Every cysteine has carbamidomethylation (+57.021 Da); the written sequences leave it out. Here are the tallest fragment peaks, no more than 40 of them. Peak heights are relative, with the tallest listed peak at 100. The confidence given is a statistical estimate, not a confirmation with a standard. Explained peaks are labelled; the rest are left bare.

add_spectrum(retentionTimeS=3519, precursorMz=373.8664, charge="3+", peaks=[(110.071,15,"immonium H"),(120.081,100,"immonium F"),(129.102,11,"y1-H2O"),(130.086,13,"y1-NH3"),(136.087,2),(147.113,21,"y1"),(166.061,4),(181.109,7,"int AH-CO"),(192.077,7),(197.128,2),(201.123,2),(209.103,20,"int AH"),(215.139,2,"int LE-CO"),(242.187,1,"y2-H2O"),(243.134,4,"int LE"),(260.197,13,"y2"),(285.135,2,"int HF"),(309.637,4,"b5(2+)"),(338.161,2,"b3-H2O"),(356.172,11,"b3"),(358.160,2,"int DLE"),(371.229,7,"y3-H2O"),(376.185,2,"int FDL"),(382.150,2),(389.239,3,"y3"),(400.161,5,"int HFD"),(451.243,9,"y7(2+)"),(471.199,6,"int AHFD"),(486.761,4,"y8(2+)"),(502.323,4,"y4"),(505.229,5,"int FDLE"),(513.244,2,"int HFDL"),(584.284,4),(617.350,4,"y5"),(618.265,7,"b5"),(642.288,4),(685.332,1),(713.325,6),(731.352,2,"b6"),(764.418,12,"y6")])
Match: FAHFDLEIK
Assignment confidence: 99%
Mods: none
Chemical formula: C54H78N12O14
Calculated mass: 1118.5760 Da
Cleavages seen: 8 of 8
Protein match: Imidazoleglycerol-phosphate dehydratase (hisB, A0A857DIL6)
Protein's organism: Dehalobacter restrictus

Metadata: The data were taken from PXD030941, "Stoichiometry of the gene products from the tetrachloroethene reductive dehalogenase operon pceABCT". Sample species: Dehalobacter restrictus. Digestion was done with trypsin. Data were collected with HCD fragmentation on Orbitrap Exploris 480.